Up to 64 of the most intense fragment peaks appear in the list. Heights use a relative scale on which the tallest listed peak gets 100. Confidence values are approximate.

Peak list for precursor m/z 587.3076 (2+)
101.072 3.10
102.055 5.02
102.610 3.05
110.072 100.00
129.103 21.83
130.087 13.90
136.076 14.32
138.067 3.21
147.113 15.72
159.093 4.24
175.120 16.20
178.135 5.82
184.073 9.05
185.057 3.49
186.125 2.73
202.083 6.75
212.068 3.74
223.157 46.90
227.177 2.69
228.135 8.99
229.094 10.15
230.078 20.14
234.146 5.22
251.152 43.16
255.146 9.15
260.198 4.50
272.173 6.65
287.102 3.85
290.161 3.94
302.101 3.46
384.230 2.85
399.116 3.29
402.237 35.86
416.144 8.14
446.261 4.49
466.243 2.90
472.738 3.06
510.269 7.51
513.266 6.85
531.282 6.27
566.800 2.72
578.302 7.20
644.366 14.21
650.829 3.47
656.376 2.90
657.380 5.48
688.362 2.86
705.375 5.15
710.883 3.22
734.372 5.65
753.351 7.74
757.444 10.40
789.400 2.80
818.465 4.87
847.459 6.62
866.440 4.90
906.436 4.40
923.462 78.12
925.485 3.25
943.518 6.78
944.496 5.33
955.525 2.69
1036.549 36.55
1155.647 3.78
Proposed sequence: HLGLNEYATR [0.99]
Molecular formula: C51H80N16O16
Calculated mass: 1172.5938 Da
Error: +5.8 ppm
Share of listed intensity explained: 54%
Protein match: Isocitrate dehydrogenase [NAD] subunit 1, mitochondrial (IDH1, P28834)
Position in protein: 312-321
Measured neutral mass: 1172.601 Da
Termini: one end was not made by the enzyme
Peak annotations: {"102.055": "imm E", "110.072": "imm H", "136.076": "imm Y", "175.120": "y1", "223.157": "a2", "228.135": "LN internal", "251.152": "b2", "290.161": "b3-H2O", "510.269": "y4", "578.302": "p-H2O++", "753.351": "y6", "866.440": "y7", "906.436": "y8-NH3", "923.462": "y8", "1036.549": "y9"}

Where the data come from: The material is from Saccharomyces cerevisiae. Sample details: material: mitochondria; genotype: fmp40 deletion; method: Orbitrap Exploris 480, DDA positive mode. Proteins were digested with trypsin. Which fragmentation method? HCD.